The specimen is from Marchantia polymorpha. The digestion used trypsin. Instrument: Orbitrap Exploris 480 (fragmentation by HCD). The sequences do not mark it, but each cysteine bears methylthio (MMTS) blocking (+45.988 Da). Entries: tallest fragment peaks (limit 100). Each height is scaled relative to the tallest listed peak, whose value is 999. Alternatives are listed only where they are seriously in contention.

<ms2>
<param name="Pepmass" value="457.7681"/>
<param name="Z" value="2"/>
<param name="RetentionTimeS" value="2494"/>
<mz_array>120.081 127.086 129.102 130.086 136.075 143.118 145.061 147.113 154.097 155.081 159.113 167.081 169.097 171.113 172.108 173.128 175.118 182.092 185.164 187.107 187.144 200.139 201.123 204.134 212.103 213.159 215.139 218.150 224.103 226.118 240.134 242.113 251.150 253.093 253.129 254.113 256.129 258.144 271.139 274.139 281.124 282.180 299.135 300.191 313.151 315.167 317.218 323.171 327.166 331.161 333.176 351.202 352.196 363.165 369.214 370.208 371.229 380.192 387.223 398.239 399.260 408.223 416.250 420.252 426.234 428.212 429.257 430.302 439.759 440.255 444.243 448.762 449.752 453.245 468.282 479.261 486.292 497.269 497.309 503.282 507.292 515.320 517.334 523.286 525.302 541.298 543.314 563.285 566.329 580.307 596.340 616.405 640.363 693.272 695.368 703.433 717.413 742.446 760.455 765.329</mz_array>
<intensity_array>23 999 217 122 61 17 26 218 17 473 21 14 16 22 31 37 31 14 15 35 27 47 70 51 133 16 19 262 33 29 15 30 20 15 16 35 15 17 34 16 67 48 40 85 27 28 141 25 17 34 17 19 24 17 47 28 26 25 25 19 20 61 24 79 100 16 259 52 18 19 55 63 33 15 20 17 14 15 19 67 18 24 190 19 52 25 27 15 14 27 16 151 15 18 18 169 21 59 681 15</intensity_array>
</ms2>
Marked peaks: 127.086 a2, 760.455 y8, 155.081 b2, 218.150 y2, 429.257 y9 2+, 147.113 y1, 129.102 y1-H2O, 517.334 y5, 703.433 y7, 616.405 y6, 317.218 y3, 212.103 b3, 130.086 y1-NH3, 300.191 y3-NH3, 420.252 y9-H2O 2+, 201.123 y2-NH3, 281.124 b4-H2O, 448.762 p-H2O 2+, 742.446 y8-H2O, 430.302 y4, 200.139 y2-H2O, 299.135 b4, 187.107 int. SV, 331.161 int. GSVS, 271.139 a4, 224.103 int. PGS-H2O, 242.113 int. PGS, 580.307 b7-H2O, 371.229 int. SLVA, 145.061 int. GS, 387.223 int. SVSL, 380.192 b5-H2O, 541.298 int. PGSVSL, 171.113 int. VA, 159.113 int. SV-CO, 399.260 int. VSLV, 143.118 int. VA-CO, 169.097 int. SV-H2O, 428.212 int. PGSVS, 274.139 int. SVS, 213.159 int. LV, 256.129 int. SVS-H2O, 185.164 int. LV-CO
Likeliest peptide: GPGSVSLVAK (prob. 99%)
Modified residues: none | Formula: C40H71N11O13 | Theoretical neutral mass: 913.5233 Da | Precursor error: -1.8 ppm | Intensity explained: 77% | Bonds covered: 9 of 9 | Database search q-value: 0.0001 | Taxon: Marchantia polymorpha | Precursor neutral mass: 913.522 Da | Residues the ladder does not order: none